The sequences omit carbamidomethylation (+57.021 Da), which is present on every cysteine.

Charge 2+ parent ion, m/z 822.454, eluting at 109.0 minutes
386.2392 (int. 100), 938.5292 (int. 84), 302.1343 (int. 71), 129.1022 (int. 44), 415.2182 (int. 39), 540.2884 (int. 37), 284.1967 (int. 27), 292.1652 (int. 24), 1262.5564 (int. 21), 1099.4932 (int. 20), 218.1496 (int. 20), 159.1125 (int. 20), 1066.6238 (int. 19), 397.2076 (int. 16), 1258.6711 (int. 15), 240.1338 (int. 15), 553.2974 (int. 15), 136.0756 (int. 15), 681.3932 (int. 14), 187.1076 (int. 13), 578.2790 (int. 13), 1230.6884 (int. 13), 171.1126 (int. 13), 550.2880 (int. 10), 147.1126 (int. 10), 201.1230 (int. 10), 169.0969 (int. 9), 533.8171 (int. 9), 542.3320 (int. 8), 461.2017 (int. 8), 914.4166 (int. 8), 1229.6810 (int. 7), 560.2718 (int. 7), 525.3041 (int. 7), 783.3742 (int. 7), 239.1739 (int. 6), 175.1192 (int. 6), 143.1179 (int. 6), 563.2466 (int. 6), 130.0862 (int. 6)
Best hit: SVDLYKPGLEGVPAAK
How sure: secure
Lower-ranked matches: n/a
Mods: none
Formula: C75H122N18O23
Calculated mass: 1642.8930 Da
Intensity explained: 78%
Backbone bonds with an ion: 9 of 15
Neutral mass: 1642.893 Da
Fragment annotation:
129.1022 y1-H2O
130.0862 y1-NH3
136.0756 Y immonium
143.1179 internal GL-CO
147.1126 y1
159.1125 a2
169.0969 b2-H2O
171.1126 internal GL
187.1076 b2
201.1230 y2-NH3
218.1496 y2
240.1338 internal PAA
292.1652 internal YK
302.1343 b3
386.2392 y4
397.2076 b4-H2O
415.2182 b4
525.3041 y6-NH3
533.8171 y11^2
542.3320 y6
550.2880 a5
553.2974 internal PGLEGV
560.2718 b5-H2O
578.2790 b5
938.5292 y10
1066.6238 y11
1229.6810 y12
1258.6711 b12

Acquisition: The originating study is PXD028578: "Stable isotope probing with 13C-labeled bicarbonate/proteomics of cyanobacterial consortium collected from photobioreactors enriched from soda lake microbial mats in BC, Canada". Enzyme: trypsin. The measurements used Q Exactive as the mass spectrometer and HCD for fragmentation.